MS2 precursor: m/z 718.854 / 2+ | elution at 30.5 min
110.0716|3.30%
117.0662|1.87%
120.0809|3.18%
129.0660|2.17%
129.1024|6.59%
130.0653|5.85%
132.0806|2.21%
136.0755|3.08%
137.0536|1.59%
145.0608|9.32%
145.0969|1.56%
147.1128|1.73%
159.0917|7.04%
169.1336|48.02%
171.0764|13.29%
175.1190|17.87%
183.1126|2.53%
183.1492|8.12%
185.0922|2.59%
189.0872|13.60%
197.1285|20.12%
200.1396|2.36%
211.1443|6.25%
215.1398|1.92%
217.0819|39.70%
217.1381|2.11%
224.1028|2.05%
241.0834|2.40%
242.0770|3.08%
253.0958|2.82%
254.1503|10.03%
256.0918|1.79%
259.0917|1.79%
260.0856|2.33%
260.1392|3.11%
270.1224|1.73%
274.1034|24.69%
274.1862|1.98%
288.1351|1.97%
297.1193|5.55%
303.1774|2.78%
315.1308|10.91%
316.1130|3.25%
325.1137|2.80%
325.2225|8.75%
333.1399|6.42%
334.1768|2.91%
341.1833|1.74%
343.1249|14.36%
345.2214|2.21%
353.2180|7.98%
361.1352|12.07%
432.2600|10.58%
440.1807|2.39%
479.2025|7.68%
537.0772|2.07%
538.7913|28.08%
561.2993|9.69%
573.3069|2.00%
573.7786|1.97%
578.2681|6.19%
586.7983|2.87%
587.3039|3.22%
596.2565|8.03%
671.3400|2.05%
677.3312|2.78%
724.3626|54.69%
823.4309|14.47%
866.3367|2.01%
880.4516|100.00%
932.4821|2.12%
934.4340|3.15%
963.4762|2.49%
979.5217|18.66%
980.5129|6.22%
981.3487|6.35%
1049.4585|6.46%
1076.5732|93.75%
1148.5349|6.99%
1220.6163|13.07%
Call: TDGSPVGVYESAVR (very strong)
PTMs: none
Calculated mass: 1435.6943 Da
Matched intensity: 75%
Bonds covered: 12 of 13
Protein match: RDD family protein (MXAN_3116, Q1D7Q4)
Residues: 124-137
Neutral mass: 1435.693 Da
Peak labels: 117.0662 internal-GS-CO, 136.0755 imm. Y, 145.0608 internal-GS, 169.1336 internal-PV-CO, 175.1190 y1+, 185.0922 internal-SP, 189.0872 a2+, 197.1285 internal-PV, 217.0819 b2+, 242.0770 internal-DGS-H2O, 254.1503 internal-PVG, 256.0918 b3-H2O+, 260.0856 internal-DGS, 274.1034 b3+, 274.1862 y2+, 333.1399 a4+, 341.1833 internal-GSPV, 343.1249 b4-H2O+, 345.2214 y3+, 353.2180 internal-PVGV, 361.1352 b4+, 432.2600 y4+, 440.1807 b5-H2O+, 538.7913 y10++, 561.2993 y5+, 573.3069 y11-H2O++, 724.3626 y6+, 823.4309 y7+, 880.4516 y8+, 979.5217 y9+, 1076.5732 y10+, 1220.6163 y12+

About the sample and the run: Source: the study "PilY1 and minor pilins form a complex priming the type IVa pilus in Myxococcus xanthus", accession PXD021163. The sample is from Myxococcus xanthus DK 1622. Recorded for this sample: strain: DK1622 derivative. Proteins were cut into peptides with trypsin. Mass spectrometer used: Q Exactive.